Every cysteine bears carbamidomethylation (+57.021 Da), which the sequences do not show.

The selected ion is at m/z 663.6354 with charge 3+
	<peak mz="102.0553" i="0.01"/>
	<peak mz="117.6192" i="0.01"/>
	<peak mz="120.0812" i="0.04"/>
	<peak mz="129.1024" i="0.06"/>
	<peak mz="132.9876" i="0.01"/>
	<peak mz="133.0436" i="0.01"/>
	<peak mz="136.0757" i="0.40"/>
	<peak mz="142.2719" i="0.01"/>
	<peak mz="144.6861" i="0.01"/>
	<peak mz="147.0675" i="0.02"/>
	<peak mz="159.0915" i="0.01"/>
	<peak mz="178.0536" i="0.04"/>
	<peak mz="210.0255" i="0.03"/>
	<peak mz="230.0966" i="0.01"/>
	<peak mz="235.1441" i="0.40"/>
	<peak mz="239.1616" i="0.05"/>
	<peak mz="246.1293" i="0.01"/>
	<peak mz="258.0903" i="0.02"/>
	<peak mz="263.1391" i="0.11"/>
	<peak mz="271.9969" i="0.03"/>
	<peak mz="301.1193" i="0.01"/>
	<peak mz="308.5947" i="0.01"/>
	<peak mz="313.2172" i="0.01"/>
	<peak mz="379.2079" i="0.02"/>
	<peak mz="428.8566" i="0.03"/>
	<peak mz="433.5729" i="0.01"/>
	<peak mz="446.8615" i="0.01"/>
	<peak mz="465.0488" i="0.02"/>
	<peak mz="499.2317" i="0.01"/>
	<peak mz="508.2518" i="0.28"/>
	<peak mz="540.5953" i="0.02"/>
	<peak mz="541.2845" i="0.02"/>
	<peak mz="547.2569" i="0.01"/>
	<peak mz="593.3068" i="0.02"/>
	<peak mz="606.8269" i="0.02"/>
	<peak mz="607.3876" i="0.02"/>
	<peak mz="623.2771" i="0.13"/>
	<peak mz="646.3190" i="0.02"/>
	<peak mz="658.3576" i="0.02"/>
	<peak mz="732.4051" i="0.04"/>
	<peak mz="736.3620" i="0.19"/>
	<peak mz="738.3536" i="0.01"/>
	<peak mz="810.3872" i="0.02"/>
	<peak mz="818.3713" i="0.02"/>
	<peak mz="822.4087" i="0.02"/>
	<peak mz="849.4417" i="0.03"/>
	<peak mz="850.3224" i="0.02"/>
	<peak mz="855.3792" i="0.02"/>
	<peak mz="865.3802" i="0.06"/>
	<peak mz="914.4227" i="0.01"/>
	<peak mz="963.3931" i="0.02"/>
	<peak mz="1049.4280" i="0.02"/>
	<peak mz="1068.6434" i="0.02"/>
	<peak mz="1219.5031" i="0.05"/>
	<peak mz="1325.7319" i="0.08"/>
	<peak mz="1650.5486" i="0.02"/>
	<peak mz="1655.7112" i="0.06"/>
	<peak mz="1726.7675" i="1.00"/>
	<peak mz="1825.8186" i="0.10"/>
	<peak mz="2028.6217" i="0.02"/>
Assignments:
m/z 1726.7675: y14
m/z 235.1441: a2
m/z 136.0757: Y immonium
m/z 508.2518: y4
m/z 736.3620: y6
m/z 623.2771: y5
m/z 263.1391: b2
m/z 1825.8186: y15
m/z 1655.7112: y13
m/z 120.0812: F immonium
m/z 849.4417: y7
m/z 963.3931: b8-17
m/z 379.2079: y3
m/z 855.3792: y14-17^2
m/z 133.0436: C(cam) immonium
m/z 102.0553: E immonium
Possible peptides:
1. YVATRDNCCILDERFG: 99%
Elemental formula: C83H129N25O28S2; Mass error: -1.8 ppm; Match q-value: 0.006; Organism: Homo sapiens; Order not shown by the fragments: T4-C9, R14-G16

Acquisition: Organism of origin: Homo sapiens. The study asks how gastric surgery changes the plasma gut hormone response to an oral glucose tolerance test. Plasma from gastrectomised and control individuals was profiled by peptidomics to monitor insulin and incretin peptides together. Sample conditions: material: blood plasma; extract: acetonitrile precipitation and HLB solid-phase extraction (peptides). The peptides under study were measured in the absence of a protease digestion step. MS/MS acquired on Q Exactive.